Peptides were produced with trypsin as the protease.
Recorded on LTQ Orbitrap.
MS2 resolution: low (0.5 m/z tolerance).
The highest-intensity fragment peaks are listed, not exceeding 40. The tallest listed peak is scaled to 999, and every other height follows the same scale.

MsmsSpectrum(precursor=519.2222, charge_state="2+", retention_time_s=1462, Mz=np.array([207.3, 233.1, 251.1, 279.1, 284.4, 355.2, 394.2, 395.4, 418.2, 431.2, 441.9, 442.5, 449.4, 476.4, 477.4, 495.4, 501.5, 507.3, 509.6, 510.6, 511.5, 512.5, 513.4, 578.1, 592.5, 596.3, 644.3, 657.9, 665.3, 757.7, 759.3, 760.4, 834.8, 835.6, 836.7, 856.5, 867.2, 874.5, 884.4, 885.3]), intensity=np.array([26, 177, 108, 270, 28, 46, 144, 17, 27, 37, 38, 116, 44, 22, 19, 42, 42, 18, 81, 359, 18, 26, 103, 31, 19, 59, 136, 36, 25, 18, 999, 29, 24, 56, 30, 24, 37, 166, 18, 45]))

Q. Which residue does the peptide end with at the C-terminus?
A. Lysine, symbol K.

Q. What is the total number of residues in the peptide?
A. It contains 9 residues.

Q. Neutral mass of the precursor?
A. It comes to 1036.430 Da, via (m/z − 1.00728) × 2.

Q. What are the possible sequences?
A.
#1 YDDMASAMK(+6.02): 99%

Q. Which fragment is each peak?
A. 284.4 is y2 +MK(+6.02), 355.2 is y3 +A, 442.5 is y4 +S, 513.4 is y5 +A, 644.3 is y6 +M, 759.3 is y7 +D, 874.5 is y8 +D, 279.1 is b2 +YD, 394.2 is b3 +D, 596.3 is b5 +MA, 885.3 is b8 +SAM, 495.4 is y5-H2O, 856.5 is y8-H2O, 507.3 is b4-H2O, 578.1 is b5-H2O, 665.3 is b6-H2O, 251.1 is a2, 510.6 is p-H2O^2+, 395.4 is b3 13C, 760.4 is y7 13C

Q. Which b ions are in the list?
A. b2, b3, b5 and b8.

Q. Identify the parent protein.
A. 14-3-3 protein eta (Ywhah, P68510), residues 20 to 28.